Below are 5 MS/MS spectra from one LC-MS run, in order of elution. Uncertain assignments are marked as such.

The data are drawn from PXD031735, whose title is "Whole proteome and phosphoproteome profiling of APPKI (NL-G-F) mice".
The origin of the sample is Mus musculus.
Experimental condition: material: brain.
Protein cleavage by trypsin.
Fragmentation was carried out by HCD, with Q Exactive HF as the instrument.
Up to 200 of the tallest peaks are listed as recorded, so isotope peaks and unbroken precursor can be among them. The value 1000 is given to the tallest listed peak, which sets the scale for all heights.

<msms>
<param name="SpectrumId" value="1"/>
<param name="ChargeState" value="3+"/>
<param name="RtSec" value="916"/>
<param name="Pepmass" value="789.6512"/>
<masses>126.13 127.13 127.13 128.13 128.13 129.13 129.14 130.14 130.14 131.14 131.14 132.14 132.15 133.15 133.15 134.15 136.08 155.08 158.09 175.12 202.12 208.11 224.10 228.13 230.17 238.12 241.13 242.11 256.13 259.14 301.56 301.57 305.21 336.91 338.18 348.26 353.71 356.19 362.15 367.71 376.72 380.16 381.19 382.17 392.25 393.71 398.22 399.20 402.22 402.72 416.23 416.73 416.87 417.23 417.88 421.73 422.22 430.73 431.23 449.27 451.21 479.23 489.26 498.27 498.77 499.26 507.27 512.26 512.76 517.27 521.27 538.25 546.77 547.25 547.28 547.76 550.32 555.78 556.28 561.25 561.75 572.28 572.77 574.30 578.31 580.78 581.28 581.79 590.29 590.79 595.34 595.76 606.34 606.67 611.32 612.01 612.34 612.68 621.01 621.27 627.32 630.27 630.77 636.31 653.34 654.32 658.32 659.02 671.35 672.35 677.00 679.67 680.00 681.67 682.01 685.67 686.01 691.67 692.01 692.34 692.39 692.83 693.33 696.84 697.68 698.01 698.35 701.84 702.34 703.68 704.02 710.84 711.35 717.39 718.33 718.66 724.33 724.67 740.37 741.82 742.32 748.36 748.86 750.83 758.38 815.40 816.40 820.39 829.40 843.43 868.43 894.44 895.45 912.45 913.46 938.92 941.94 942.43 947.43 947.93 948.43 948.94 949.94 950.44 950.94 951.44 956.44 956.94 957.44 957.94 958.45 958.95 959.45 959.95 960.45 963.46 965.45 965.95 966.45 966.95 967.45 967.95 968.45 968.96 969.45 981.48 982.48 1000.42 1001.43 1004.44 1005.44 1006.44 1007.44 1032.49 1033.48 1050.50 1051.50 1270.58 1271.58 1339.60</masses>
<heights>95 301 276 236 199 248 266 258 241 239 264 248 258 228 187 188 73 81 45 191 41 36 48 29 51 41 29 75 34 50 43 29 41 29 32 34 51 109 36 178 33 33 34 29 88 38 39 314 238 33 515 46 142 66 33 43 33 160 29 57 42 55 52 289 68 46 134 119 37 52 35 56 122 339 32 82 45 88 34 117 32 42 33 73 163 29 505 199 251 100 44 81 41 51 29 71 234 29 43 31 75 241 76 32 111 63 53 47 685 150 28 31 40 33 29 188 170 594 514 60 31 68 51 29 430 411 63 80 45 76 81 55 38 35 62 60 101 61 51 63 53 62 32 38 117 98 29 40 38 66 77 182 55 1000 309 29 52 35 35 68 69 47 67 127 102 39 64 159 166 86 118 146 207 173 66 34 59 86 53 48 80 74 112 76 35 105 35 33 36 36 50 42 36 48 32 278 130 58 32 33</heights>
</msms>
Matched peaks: 175.12 (y1 +R), 416.23 (y4 +PGS), 517.27 (y5 +T), 259.14 (y5++), 574.30 (y6 +G), 671.35 (y7 +P), 758.38 (y8 +S), 815.40 (y9 +G), 912.45 (y10 +P), 392.25 (b1 +(tmtpro)-S), 449.27 (b2 +G), 578.31 (b3 +E), 367.71 (b4++ +R), 451.21 (b5++ +S(ph)), 561.25 (b7++ +GY), 158.09 (y1-NH3), 398.22 (y4-H2O), 399.20 (y4-NH3), 499.26 (y5-H2O), 653.34 (y7-H2O), 654.32 (y7-NH3), 740.37 (y8-H2O), 894.44 (y10-H2O), 981.48 (y11-H3PO4), 717.39 (b4-NH3), 402.22 (b5-H3PO4++), 430.73 (b6-H3PO4++), 512.26 (b7-H3PO4++), 595.76 (b8-H3PO4++), 550.32 (a3), 155.08 (internal PG), 224.10 (internal PGS-H2O), 238.12 (internal PGT-H2O), 242.11 (internal PGS), 256.13 (internal PGT), 136.08 (Imm-Y), 305.21 (cleaved tag), 126.13 (tag reporter), 127.13 (tag reporter), 127.13 (tag reporter), 128.13 (tag reporter), 128.13 (tag reporter), 129.13 (tag reporter), 129.14 (tag reporter), 130.14 (tag reporter), 130.14 (tag reporter), 131.14 (tag reporter), 131.14 (tag reporter), 132.14 (tag reporter), 132.15 (tag reporter), 133.15 (tag reporter), 133.15 (tag reporter), 134.15 (tag reporter), 402.72 (b5-H3PO4++ M+1), 417.23 (y4 M+1), 431.23 (b6-H3PO4++ M+1), 512.76 (b7-H3PO4++ M+1), 561.75 (b7++ M+1), 672.35 (y7 M+1), 816.40 (y9 M+1), 895.45 (y10-H2O M+1), 913.46 (y10 M+1), 982.48 (y11-H3PO4 M+1)
Call: (tmtpro)-SGERS(ph)GYS(ph)S(ph)PGSPGTPGSR
Est. probability: 0.98
Precursor mass error: +0.6 ppm
Taxon: Mus musculus

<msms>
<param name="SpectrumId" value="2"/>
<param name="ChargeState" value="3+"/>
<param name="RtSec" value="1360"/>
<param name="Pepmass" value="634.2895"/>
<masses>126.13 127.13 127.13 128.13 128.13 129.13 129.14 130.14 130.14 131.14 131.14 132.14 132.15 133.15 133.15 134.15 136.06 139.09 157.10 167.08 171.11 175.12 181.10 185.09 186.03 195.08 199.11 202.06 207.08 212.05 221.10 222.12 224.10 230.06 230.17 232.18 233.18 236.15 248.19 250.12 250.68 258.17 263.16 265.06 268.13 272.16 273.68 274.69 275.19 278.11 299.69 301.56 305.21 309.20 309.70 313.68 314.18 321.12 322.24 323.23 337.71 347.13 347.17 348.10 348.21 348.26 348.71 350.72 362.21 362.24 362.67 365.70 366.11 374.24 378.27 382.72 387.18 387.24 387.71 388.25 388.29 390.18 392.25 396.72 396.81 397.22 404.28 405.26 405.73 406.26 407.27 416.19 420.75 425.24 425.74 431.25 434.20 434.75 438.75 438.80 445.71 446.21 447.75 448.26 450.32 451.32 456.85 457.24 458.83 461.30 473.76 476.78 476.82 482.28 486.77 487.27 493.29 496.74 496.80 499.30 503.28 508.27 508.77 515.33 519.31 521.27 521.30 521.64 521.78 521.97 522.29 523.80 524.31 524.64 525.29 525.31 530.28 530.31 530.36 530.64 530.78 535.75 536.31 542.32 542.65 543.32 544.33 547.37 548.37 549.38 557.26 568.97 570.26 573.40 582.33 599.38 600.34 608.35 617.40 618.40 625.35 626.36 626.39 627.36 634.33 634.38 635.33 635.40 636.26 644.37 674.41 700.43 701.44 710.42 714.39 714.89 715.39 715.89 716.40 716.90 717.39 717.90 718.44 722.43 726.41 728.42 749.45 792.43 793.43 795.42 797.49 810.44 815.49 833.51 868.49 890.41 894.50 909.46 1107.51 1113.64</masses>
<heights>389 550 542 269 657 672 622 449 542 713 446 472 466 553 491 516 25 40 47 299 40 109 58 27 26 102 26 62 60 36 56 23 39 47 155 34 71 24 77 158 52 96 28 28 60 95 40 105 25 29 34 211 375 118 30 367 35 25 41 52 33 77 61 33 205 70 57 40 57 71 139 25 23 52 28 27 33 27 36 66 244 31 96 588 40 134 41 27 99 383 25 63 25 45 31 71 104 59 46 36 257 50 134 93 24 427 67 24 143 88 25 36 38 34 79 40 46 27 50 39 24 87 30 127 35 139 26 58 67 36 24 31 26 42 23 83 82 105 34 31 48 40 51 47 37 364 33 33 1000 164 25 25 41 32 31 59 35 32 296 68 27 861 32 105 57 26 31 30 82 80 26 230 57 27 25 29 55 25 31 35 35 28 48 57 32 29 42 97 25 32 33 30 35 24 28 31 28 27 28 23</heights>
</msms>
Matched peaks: 451.32 (y1 +K(tmtpro)), 548.37 (y2 +P), 274.69 (y2++), 457.24 (y5++ +PTS(ph)), 406.26 (b1 +(tmtpro)-T), 543.32 (b2 +H), 272.16 (b2++), 362.67 (b3++ +T(ph)), 530.36 (y2-H2O), 617.40 (y3-H3PO4), 309.20 (y3-H3PO4++), 718.44 (y4-H3PO4), 815.49 (y5-H3PO4), 525.31 (b2-H2O), 263.16 (b2-H2O++), 626.36 (b3-H3PO4), 313.68 (b3-H3PO4++), 362.21 (b4-H3PO4++), 890.41 (b5-H3PO4), 445.71 (b5-H3PO4++), 378.27 (a1), 515.33 (a2), 171.11 (internal PT-CO), 181.10 (internal PT-H2O), 199.11 (internal PT), 265.06 (internal PS(ph)), 348.10 (internal S(ph)PT-H2O), 366.11 (internal S(ph)PT), 305.21 (cleaved tag), 126.13 (tag reporter), 127.13 (tag reporter), 127.13 (tag reporter), 128.13 (tag reporter), 128.13 (tag reporter), 129.13 (tag reporter), 129.14 (tag reporter), 130.14 (tag reporter), 130.14 (tag reporter), 131.14 (tag reporter), 131.14 (tag reporter), 132.14 (tag reporter), 132.15 (tag reporter), 133.15 (tag reporter), 133.15 (tag reporter), 134.15 (tag reporter), 275.19 (y2++ M+1), 309.70 (y3-H3PO4++ M+1), 314.18 (b3-H3PO4++ M+1), 407.27 (b1 M+1), 446.21 (b5-H3PO4++ M+1), 544.33 (b2 M+1), 549.38 (y2 M+1), 618.40 (y3-H3PO4 M+1), 627.36 (b3-H3PO4 M+1)
Call: (tmtpro)-THT(ph)PS(ph)PTS(ph)PK(tmtpro)
Est. probability: 0.98
Precursor mass error: +1.9 ppm
Taxon: Mus musculus

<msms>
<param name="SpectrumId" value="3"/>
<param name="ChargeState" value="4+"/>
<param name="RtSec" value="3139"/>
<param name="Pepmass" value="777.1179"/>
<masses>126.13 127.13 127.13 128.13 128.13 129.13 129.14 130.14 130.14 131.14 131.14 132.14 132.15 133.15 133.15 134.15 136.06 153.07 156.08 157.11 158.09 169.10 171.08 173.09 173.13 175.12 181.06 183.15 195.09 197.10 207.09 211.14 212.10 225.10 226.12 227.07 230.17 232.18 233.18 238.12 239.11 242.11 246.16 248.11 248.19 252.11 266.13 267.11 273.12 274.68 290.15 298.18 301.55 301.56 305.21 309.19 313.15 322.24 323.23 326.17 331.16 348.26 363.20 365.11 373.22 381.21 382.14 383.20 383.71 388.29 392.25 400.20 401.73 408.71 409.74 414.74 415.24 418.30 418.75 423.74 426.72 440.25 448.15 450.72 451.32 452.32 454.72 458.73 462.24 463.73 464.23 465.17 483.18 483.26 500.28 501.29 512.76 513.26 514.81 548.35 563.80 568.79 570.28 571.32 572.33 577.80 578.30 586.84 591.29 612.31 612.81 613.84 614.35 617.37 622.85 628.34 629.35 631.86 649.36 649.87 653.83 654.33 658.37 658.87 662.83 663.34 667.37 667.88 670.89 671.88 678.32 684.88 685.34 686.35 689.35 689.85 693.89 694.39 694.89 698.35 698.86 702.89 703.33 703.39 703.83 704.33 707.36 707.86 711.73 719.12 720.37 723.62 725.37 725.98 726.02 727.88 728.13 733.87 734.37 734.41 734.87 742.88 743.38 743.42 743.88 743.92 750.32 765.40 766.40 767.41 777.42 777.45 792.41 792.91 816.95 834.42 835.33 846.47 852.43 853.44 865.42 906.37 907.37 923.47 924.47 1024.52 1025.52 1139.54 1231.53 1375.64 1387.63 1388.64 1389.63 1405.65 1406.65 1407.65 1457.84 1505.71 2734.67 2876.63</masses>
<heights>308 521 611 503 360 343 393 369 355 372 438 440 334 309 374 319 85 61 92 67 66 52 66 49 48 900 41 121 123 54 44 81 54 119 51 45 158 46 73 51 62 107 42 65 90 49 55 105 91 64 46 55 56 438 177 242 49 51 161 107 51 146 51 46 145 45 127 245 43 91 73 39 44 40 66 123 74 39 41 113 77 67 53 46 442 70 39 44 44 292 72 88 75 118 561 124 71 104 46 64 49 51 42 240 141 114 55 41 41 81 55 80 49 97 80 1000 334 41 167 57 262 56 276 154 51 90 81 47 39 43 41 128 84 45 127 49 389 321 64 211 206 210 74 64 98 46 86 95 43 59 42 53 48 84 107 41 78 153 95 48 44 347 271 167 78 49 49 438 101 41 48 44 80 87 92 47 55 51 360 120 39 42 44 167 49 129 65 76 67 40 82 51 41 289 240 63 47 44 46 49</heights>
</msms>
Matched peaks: 175.12 (y1 +R), 290.15 (y2 +D), 500.28 (y4 +PL), 571.32 (y5 +A), 628.34 (y6 +G), 765.40 (y7 +H), 383.20 (y7++), 852.43 (y8 +S), 426.72 (y8++), 923.47 (y9 +A), 462.24 (y9++), 1024.52 (y10 +T), 512.76 (y10++), 1139.54 (y11 +D), 570.28 (y11++), 392.25 (b1 +(tmtpro)-S), 548.35 (b2 +R), 274.68 (b2++), 577.80 (b7++), 707.36 (b10++ +STA), 742.88 (b11++ +A), 792.41 (b12++ +V), 157.11 (y1-H2O), 158.09 (y1-NH3), 273.12 (y2-NH3), 483.26 (y4-NH3), 834.42 (y8-H2O), 617.37 (b3-H3PO4), 309.19 (b3-H3PO4++), 373.22 (b4-H3PO4++), 846.47 (b5-H3PO4), 423.74 (b5-H3PO4++), 463.73 (b5-H2O++), 568.79 (b7-H2O++), 612.31 (b8-H2O++), 622.85 (b9-H3PO4++), 662.83 (b9-H2O++), 658.37 (b10-H3PO4++), 698.35 (b10-H2O++), 693.89 (b11-H3PO4++), 733.87 (b11-H2O++), 743.42 (b12-H3PO4++), 169.10 (internal AP), 173.09 (internal TA), 183.15 (internal PL-CO), 195.09 (internal HG), 197.10 (internal SH-CO), 207.09 (internal SH-H2O), 211.14 (internal PL), 225.10 (internal SH), 226.12 (internal GAP), 266.13 (internal HGA), 298.18 (internal PLS), 326.17 (internal PLD), 331.16 (internal STAA), 440.25 (internal QTPL), 305.21 (cleaved tag), 126.13 (tag reporter), 127.13 (tag reporter), 127.13 (tag reporter), 128.13 (tag reporter), 128.13 (tag reporter), 129.13 (tag reporter), 129.14 (tag reporter), 130.14 (tag reporter), 130.14 (tag reporter), 131.14 (tag reporter), 131.14 (tag reporter), 132.14 (tag reporter), 132.15 (tag reporter), 133.15 (tag reporter), 133.15 (tag reporter), 134.15 (tag reporter), 383.71 (y7++ M+1), 464.23 (b5-H2O++ M+1), 501.29 (y4 M+1), 513.26 (y10++ M+1), 572.33 (y5 M+1), 578.30 (b7++ M+1), 612.81 (b8-H2O++ M+1), 629.35 (y6 M+1), 658.87 (b10-H3PO4++ M+1), 663.34 (b9-H2O++ M+1), 694.39 (b11-H3PO4++ M+1), 694.89 (b11-H3PO4++ M+2), 698.86 (b10-H2O++ M+1), 707.86 (b10++ M+1), 734.37 (b11-H2O++ M+1), 734.87 (b11-H2O++ M+2), 743.38 (b11++ M+1), 743.88 (b11++ M+2), 743.92 (b12-H3PO4++ M+1), 766.40 (y7 M+1), 767.41 (y7 M+2), 792.91 (b12++ M+1), 853.44 (y8 M+1), 924.47 (y9 M+1), 1025.52 (y10 M+1)
Call: (tmtpro)-SRS(ph)QTPLSTAAVSS(ph)QDTASHGAPLDR isolated at M+1
Est. probability: 0.60
Runners-up: (tmtpro)-SRS(ph)QTPLSTAAVS(ph)SQDTASHGAPLDR isolated at M+1 0.35
The doubt is over which residue is modified.
Taxon: Mus musculus

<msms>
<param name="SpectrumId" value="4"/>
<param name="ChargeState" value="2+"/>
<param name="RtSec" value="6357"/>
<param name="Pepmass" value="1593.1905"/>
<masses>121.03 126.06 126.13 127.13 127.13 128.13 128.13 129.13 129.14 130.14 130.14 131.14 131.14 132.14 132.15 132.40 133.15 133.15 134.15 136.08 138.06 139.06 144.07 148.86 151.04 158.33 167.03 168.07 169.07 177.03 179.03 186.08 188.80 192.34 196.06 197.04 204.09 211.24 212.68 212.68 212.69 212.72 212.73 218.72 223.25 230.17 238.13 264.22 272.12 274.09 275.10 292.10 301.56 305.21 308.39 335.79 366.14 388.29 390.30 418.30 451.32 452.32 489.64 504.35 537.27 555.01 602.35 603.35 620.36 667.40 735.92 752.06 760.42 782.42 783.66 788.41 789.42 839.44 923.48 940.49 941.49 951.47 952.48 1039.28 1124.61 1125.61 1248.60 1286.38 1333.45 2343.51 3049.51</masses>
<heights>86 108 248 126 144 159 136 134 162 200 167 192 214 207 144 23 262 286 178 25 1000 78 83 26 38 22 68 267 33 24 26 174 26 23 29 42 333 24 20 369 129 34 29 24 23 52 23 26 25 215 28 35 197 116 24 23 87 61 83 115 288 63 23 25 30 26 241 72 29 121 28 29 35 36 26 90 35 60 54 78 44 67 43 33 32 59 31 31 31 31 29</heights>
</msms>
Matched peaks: 451.32 (y1 +K(tmtpro)), 667.40 (y3 +TD), 782.42 (y4 +D), 839.44 (y5 +G), 940.49 (y6 +T), 1124.61 (y8 +AI), 418.30 (b1 +(tmtpro)-L), 602.35 (b3-H3PO4), 788.41 (b5-H3PO4), 951.47 (b6-H3PO4), 390.30 (a1), 136.08 (Imm-Y), 305.21 (cleaved tag), 126.13 (tag reporter), 127.13 (tag reporter), 127.13 (tag reporter), 128.13 (tag reporter), 128.13 (tag reporter), 129.13 (tag reporter), 129.14 (tag reporter), 130.14 (tag reporter), 130.14 (tag reporter), 131.14 (tag reporter), 131.14 (tag reporter), 132.14 (tag reporter), 132.15 (tag reporter), 133.15 (tag reporter), 133.15 (tag reporter), 134.15 (tag reporter), 452.32 (y1 M+1), 603.35 (b3-H3PO4 M+1), 789.42 (b5-H3PO4 M+1), 941.49 (y6 M+1), 952.48 (b6-H3PO4 M+1), 1125.61 (y8 M+1)
Call: (tmtpro)-LS(ph)DGEYIS(ph)DGEEGEDAITGDTDK(tmtpro) isolated at M+1
Est. probability: 0.90
Taxon: Mus musculus

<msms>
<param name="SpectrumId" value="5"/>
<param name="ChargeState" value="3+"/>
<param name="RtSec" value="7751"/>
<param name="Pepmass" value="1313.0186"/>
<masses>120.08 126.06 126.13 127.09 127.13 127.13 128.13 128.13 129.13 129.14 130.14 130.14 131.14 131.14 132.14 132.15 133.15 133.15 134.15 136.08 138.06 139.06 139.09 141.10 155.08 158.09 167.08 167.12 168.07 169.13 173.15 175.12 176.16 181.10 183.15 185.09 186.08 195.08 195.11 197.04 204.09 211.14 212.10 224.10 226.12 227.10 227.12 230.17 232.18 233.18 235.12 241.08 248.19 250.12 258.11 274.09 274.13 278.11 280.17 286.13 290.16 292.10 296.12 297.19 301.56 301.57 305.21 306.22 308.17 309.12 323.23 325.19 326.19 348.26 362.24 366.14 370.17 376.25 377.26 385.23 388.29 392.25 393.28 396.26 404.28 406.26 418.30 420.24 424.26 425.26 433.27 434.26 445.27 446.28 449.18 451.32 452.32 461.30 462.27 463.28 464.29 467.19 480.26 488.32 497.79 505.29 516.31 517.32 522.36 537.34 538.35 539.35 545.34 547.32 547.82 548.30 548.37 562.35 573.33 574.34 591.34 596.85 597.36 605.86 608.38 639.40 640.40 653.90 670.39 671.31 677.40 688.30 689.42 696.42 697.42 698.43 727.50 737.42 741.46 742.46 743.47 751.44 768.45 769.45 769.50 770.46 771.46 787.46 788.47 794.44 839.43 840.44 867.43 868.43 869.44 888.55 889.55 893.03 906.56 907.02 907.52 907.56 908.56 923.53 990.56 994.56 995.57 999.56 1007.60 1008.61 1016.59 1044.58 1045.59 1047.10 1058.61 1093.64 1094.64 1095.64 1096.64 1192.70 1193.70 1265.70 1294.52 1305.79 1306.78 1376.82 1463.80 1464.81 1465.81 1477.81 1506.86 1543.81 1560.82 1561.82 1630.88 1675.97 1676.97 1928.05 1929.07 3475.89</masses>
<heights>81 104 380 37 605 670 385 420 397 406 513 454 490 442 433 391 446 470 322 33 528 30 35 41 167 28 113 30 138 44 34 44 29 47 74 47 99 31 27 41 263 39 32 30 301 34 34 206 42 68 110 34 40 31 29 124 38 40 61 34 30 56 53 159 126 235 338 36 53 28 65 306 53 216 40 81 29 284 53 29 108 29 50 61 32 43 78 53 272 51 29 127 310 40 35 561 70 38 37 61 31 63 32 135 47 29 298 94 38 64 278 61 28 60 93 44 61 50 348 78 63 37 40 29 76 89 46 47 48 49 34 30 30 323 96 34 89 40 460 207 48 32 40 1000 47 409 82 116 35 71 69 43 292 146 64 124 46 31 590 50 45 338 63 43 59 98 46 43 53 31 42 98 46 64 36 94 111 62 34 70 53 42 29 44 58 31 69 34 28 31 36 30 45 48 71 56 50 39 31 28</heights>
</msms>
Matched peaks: 451.32 (y1 +K(tmtpro)), 538.35 (y2 +S), 639.40 (y3 +T), 696.42 (y4 +G), 906.56 (y6 +PL), 1007.60 (y7 +T), 1094.64 (y8 +S), 547.82 (y8++), 1265.70 (y10 +GN), 1463.80 (y12 +PT), 376.25 (b1 +(tmtpro)-A), 671.31 (b4 +S(ph)AG), 867.43 (b6 +PV), 888.55 (y6-H2O), 445.27 (b2-H3PO4), 516.31 (b3-H3PO4), 573.33 (b4-H3PO4), 670.39 (b5-H3PO4), 769.45 (b6-H3PO4), 923.53 (b8-H3PO4), 994.56 (b9-H3PO4), 1093.64 (b10-H3PO4), 1192.70 (b11-H3PO4), 1305.79 (b12-H3PO4), 1376.82 (b13-H3PO4), 1675.97 (b16-H3PO4), 907.02 (b17-H3PO4++), 348.26 (a1), 839.43 (a6), 127.09 (internal GP-CO), 155.08 (internal GP), 167.08 (internal PS-H2O), 183.15 (internal LP-CO), 185.09 (internal PS), 211.14 (internal LP), 226.12 (internal AGP), 235.12 (internal HP), 258.11 (internal AEG), 308.17 (internal GLH), 325.19 (internal AGPV), 370.17 (internal PTGN), 424.26 (internal PGAVV), 537.34 (internal PGAVVI), 305.21 (cleaved tag), 126.13 (tag reporter), 127.13 (tag reporter), 127.13 (tag reporter), 128.13 (tag reporter), 128.13 (tag reporter), 129.13 (tag reporter), 129.14 (tag reporter), 130.14 (tag reporter), 130.14 (tag reporter), 131.14 (tag reporter), 131.14 (tag reporter), 132.14 (tag reporter), 132.15 (tag reporter), 133.15 (tag reporter), 133.15 (tag reporter), 134.15 (tag reporter), 227.12 (internal AGP M+1), 306.22 (cleaved tag M+1), 326.19 (internal AGPV M+1), 377.26 (b1 M+1), 425.26 (internal PGAVV M+1), 446.28 (b2-H3PO4 M+1), 452.32 (y1 M+1), 517.32 (b3-H3PO4 M+1), 539.35 (y2 M+1), 574.34 (b4-H3PO4 M+1), 640.40 (y3 M+1), 697.42 (y4 M+1), 698.43 (y4 M+2), 770.46 (b6-H3PO4 M+1), 771.46 (b6-H3PO4 M+2), 840.44 (a6 M+1), 868.43 (b6 M+1), 869.44 (b6 M+2), 889.55 (y6-H2O M+1), 907.52 (b17-H3PO4++ M+1), 907.56 (y6 M+1), 908.56 (y6 M+2), 995.57 (b9-H3PO4 M+1), 1008.61 (y7 M+1), 1095.64 (y8 M+1), 1096.64 (y8 M+2), 1193.70 (b11-H3PO4 M+1), 1306.78 (b12-H3PO4 M+1), 1464.81 (y12 M+1), 1465.81 (y12 M+2), 1676.97 (b16-H3PO4 M+1)
Call: (tmtpro)-AS(ph)AGPVPGAVVIAEGLHPSLPS(ph)PTGNSTPLGTSK(tmtpro) isolated at M+2
Est. probability: 0.70
Runners-up: (tmtpro)-AS(ph)AGPVPGAVVIAEGLHPS(ph)LPSPTGNSTPLGTSK(tmtpro) isolated at M+2 0.25
The doubt is over which residue is modified.
Taxon: Mus musculus